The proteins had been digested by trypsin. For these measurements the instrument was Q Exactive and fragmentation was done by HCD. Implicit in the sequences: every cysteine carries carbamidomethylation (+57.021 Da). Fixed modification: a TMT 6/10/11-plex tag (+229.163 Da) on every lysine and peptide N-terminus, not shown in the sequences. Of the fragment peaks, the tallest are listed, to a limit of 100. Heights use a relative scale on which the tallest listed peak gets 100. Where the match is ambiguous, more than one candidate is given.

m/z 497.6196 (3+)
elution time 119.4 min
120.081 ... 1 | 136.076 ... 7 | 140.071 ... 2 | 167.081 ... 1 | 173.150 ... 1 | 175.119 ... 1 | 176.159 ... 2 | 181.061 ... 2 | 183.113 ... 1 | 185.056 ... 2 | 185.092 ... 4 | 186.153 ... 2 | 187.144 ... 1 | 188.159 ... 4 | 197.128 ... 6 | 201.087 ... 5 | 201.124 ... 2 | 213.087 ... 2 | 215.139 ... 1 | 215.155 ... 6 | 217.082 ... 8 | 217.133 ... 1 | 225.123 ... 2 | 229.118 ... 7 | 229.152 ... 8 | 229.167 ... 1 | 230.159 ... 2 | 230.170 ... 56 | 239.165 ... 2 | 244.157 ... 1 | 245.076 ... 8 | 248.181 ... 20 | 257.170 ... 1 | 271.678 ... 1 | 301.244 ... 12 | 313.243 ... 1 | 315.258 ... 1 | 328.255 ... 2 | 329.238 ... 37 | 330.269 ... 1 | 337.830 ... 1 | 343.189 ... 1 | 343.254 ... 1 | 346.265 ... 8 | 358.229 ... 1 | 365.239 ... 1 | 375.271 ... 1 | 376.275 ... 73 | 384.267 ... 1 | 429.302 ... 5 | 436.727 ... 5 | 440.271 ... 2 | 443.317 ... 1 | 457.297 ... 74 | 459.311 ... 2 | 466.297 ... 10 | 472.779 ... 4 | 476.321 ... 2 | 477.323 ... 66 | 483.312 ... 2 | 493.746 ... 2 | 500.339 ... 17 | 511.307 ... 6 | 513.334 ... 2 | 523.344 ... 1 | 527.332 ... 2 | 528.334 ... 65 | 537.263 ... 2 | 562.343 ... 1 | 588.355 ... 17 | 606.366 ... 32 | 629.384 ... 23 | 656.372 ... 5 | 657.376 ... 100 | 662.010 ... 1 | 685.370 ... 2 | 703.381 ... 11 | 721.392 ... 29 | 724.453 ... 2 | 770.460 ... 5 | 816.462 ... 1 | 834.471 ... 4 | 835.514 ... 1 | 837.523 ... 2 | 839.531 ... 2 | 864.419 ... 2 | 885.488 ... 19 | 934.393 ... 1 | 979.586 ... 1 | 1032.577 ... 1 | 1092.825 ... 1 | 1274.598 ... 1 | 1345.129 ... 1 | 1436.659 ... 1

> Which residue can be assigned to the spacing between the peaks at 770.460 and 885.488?
That is a gap of 115.028, so it matches aspartate (D) (residue mass 115.027).

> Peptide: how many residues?
9 residues in total.

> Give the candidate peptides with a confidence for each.
- VQAELDETK [confident]

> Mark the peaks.
376.28 → y1
477.32 → y2
239.17 → y2^2+
606.37 → y3
721.39 → y4
834.47 → y5
329.24 → b1
457.30 → b2
528.33 → b3
657.38 → b4
770.46 → b5
885.49 → b6
459.31 → y2-H2O
230.16 → y2-H2O^2+
588.36 → y3-H2O
703.38 → y4-H2O
816.46 → y5-H2O
440.27 → b2-NH3
511.31 → b3-NH3
301.24 → a1
429.30 → a2
500.34 → a3
629.38 → a4
201.09 → internal AE
201.12 → internal LD-CO
217.08 → internal DE-CO
229.12 → internal LD
245.08 → internal DE
230.17 → whole tag

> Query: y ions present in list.
y1, y2, y3, y4 and y5.

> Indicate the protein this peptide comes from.
Synaptobrevin homolog YKT6 (YKT6, O15498), residues 142 to 150.

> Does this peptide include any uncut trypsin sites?
The peptide contains none.

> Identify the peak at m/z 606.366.
m/z 606.366 = y3; the last 3 residues (ETK), charge 1+.